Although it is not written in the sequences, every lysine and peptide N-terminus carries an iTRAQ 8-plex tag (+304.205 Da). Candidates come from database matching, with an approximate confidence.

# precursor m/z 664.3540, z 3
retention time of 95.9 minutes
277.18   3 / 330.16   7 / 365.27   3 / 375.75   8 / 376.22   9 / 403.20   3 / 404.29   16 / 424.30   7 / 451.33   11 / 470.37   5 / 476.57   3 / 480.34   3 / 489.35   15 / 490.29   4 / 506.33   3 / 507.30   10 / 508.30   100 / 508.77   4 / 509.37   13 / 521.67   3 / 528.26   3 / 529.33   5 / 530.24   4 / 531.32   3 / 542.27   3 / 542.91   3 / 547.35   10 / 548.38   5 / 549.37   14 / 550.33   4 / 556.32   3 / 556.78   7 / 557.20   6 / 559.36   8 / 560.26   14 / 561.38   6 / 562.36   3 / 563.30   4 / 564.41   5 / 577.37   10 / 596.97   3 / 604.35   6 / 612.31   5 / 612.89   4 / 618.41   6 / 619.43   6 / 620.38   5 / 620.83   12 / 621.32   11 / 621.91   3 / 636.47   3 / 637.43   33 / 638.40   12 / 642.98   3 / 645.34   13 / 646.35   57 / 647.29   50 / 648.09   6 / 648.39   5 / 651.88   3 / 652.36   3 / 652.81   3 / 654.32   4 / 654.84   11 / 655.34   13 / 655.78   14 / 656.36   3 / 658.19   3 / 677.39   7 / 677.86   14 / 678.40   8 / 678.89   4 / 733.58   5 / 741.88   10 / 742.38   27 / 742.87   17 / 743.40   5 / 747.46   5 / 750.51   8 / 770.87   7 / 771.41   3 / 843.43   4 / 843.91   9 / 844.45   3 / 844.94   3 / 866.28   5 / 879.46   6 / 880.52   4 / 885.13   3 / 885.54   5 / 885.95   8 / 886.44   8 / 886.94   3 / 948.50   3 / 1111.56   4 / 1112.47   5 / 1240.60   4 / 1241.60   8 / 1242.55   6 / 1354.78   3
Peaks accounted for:
- b_1, 376.22
- y_1, 451.33
- b_2, 489.35
- y_2, 508.30
- b_7++, 556.78
- b_3, 618.41
- b_8++, 621.32
- y_3, 637.43
- y_3 M+1, 638.40
- b_9++, 677.86
- b_10++, 742.38
- b_4, 747.46
- y_4, 750.51
- b_11++, 770.87
- y_5, 879.46
- y_5 M+1, 880.52
- b_7, 1112.47
- b_8, 1241.60
- b_8 M+1, 1242.55
- b_9, 1354.78
Leading candidate: ALEESN(deam)YELEGK
Est. probability: 0.85
Could also be: ALEESNYELEGK isolated at M+1 [0.10]
Mods: deamidation on N6; Calculated mass: 1990.0356 Da; Precursor error: +2.3 ppm; Bond coverage: 9 of 11; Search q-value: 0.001; From protein: Keratin, type I cytoskeletal 10 (KRT10, P13645); Organism: Homo sapiens; Observed mass: 1990.040 Da

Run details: Species sampled: Homo sapiens. Protease for the digest: trypsin. Acquired on Orbitrap Fusion ETD with CID. Fragment m/z values are accurate only to about 0.5.